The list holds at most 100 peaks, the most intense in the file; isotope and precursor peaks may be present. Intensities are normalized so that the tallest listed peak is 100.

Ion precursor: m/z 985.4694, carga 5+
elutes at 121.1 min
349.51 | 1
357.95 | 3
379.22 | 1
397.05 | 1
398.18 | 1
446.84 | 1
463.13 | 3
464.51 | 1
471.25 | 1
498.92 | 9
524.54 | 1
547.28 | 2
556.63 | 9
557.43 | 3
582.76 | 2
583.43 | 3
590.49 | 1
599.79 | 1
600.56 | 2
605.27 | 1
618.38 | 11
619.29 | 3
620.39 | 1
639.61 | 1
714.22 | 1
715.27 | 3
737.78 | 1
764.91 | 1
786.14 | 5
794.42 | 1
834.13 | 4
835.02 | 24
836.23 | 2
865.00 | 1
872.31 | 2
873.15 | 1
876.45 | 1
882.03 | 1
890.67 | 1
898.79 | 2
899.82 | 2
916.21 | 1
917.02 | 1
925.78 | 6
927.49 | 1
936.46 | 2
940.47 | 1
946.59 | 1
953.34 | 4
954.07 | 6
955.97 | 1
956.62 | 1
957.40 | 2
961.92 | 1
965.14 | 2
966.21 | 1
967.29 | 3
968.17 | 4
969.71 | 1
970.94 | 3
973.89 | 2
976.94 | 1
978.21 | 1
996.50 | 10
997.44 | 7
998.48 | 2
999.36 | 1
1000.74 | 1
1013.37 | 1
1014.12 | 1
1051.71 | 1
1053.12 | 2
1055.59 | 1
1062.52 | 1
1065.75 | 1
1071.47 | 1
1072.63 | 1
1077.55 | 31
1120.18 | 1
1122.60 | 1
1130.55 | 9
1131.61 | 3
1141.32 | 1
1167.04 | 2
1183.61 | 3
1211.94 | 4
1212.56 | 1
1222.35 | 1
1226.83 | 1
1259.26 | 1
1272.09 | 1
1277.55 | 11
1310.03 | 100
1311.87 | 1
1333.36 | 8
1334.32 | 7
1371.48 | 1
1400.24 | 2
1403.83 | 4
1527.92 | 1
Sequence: [TMT6plex]-TASEPPLAPPVSEEEDEEEEEEEDDNEPPPVIAPR[Deamidated]PEHTK[TMT6plex] 0.25; [TMT6plex]-TASEPPLAPPVSEEEDEEEEEEEDDN[Deamidated]EPPPVIAPRPEHTK[TMT6plex] 0.15; other 0.60
Measured neutral mass: 4922.311 Da
Peak assignments, assuming the first:
| m/z | ion |
|---|---|
| 583.43 | y8(2+) |
| 835.02 | y13(2+) |
| 1277.55 | y31(3+) |
| 1310.03 | y32(3+) |
| 1403.83 | y35(3+) |
| 618.38 | b4 |
| 715.27 | b5 |
| 996.50 | b8 |
| 498.92 | b8(2+) |
| 1077.55 | y7-NH3 |
| 619.29 | b4 iso1 |

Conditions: The study covers Homo sapiens and Mus musculus. The protein sample was treated with trypsin for digestion. MS/MS fragmentation: CID. Fragment tolerance: 0.5 m/z.